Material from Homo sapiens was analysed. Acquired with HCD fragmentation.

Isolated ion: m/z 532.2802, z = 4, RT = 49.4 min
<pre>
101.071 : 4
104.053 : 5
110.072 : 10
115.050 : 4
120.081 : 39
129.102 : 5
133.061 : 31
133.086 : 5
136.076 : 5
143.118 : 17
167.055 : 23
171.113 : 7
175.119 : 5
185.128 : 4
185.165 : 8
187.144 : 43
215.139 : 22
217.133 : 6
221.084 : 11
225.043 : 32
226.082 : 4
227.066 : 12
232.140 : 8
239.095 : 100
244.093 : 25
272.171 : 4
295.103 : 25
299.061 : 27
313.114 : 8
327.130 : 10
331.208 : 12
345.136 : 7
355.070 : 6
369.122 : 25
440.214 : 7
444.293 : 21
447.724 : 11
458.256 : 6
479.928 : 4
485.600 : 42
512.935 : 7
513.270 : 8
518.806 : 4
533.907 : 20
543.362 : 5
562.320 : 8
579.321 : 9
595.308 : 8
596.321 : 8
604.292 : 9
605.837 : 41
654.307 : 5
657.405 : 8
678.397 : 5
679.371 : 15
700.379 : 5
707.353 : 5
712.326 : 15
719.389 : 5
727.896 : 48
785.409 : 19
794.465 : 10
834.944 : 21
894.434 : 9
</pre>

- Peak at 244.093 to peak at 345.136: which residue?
  The spacing of 101.043 matches threonine (T), whose residue mass is 101.048.

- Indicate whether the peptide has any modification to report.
  No reportable modification.

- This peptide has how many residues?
  19 residues in total.

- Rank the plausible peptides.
  DQTIVDPFSSKHNVIVGRN (very strong, 99%)

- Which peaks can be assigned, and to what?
  727.896 [y13++], 485.600 [y13+++], 605.837 [y11++], 120.081 [immonium F], 133.061 [y1+], 244.093 [b2+], 834.944 [y15++], 785.409 [y14++], 679.371 [y12++], 227.066 [b2-NH3+], 110.072 [immonium H], 327.130 [b3-H2O+], 657.405 [y6+], 562.320 [y10++], 345.136 [b3+], 440.214 [b4-H2O+], 654.307 [b6-H2O+], 719.389 [y13-NH3++], 518.806 [y9++], 226.082 [b2-H2O+], 101.071 [immonium Q], 115.050 [y1-H2O+]

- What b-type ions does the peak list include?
  b2 and b3.

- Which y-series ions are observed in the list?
  y1, y6, y9, y10, y11, y12, y13, y14 and y15.

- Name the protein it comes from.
  Structural maintenance of chromosomes protein 3 (SMC3, Q9UQE7), residues 16 to 34.